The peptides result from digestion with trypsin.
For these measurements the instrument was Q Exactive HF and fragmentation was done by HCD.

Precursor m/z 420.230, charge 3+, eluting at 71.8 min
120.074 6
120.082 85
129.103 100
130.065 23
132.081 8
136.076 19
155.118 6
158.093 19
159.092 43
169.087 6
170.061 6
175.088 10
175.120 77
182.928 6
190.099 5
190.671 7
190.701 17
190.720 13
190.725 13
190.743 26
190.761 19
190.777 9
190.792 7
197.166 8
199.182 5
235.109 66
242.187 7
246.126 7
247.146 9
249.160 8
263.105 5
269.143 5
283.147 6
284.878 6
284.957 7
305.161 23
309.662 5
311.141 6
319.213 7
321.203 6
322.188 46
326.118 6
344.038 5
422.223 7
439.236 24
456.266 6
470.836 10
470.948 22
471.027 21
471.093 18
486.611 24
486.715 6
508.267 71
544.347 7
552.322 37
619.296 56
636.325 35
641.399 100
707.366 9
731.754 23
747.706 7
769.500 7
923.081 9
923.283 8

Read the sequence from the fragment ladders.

At charge 3+, a precursor m/z of 420.230 gives a neutral mass of 1257.668 Da.

y series (read from the C-terminus; start 19.018, water plus a proton):
y1 175.120: +156.102 = R
y2 322.188: +147.068 = F
y3 508.267: +186.079 = W
y4 636.325: +128.058 = Q
y5 707.366: +71.041 = A
Remainder from the last y ion to MH+: 551.31 = residues not identified by this step

For the b series, read from the N-terminus and start from a proton (1.007):
b? 439.236: +438.229 = residues not identified by this step
b? 552.322: +113.086 = L/I

Reading, N- to C-terminus: [438.229]LAQWFR (unresolved stretches are given as masses). Leu and Ile weigh the same, so both are written L.

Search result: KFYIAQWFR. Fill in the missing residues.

- KFY: calculated 438.227, observed 438.229
Whole peptide: calculated 1257.666 Da, measured 1257.668.

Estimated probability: 0.99
Peak annotations: 175.120 is y1; 322.188 is y2; 508.267 is y3; 636.325 is y4; 707.366 is y5; 439.236 is b3; 552.322 is b4; 158.093 is y1-NH3; 305.161 is y2-NH3; 246.126 is y3-NH3++; 619.296 is y4-NH3; 283.147 is internal-FY-CO; 311.141 is internal-FY; 120.082 is immonium F; 136.076 is immonium Y; 159.092 is immonium W